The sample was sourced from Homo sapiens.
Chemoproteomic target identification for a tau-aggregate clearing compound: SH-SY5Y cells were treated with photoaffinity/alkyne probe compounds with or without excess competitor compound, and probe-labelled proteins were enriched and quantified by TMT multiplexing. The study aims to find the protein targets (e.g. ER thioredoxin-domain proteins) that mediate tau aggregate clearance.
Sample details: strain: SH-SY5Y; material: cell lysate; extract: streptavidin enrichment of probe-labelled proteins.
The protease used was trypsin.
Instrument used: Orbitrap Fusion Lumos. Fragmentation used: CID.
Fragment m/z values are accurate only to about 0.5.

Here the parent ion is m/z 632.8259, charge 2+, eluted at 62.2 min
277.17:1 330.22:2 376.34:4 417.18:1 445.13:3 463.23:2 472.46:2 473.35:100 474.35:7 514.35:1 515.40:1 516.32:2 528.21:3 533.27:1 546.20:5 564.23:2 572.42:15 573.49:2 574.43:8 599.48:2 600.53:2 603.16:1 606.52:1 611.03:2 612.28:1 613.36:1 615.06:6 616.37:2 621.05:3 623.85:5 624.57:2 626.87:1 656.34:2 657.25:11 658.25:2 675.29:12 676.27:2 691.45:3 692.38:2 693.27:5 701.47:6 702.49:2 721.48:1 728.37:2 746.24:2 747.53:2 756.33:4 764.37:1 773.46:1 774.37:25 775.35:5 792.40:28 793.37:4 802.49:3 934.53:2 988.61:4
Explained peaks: y1 at 376.34 | y2 at 473.35 | y3 at 572.42 | y4 at 701.47 | y5 at 802.49 | y6 at 988.61 | b4 at 564.23 | b5 at 693.27 | b6 at 792.40 | b3-H2O at 445.13 | b4-H2O at 546.20 | b5-H2O at 675.29 | b6-H2O at 774.37 | precursor-H2O++ at 623.85 | y2 isotope at 474.35 | y3 isotope at 573.49 | b5-H2O isotope at 676.27 | y4 isotope at 702.49 | b6 isotope at 793.37
Top hit: EM(+15.99)WTEVPK(+229.16), 99%
Calculated mass: 1263.6372 Da
Precursor error: +0.0 ppm
Bonds covered: 6 of 7
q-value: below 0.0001
Observed mass: 1263.637 Da
Order not shown by the fragments: E1-M2